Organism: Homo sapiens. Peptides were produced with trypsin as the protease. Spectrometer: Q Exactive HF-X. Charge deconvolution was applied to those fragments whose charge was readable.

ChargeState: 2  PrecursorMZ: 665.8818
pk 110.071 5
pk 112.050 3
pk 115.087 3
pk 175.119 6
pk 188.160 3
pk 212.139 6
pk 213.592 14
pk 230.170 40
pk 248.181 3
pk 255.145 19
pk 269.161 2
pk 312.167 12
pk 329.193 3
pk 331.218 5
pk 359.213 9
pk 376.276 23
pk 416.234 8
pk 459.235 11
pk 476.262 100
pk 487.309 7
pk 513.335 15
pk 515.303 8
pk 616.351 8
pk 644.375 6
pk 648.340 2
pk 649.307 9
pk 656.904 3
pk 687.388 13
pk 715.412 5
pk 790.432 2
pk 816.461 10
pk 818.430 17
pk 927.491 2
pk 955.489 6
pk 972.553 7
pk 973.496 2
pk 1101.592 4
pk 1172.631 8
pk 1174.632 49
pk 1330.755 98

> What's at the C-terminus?
K, lysine.

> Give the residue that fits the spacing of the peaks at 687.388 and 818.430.
The distance between the peaks is 131.042, which fits the residue mass of methionine (M), 131.040.

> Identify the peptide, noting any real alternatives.
[TMT6plex]-EGVTAMHK[TMT6plex] (prob. 99%)

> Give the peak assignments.
mz,ion
376.276,y1
513.335,y2
644.375,y3
715.412,y4
816.461,y5
972.553,y7
359.213,b1
416.234,b2
515.303,b3
616.351,b4
687.388,b5
818.430,b6
955.489,b7
331.218,a1
487.309,a3
790.432,a6
927.491,a7
1330.755,precursor
110.071,Imm-H
230.170,cleaved tag

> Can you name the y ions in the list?
y1, y2, y3, y4, y5 and y7.

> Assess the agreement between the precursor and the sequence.
The expected m/z is 665.8813, making the error +0.7 ppm.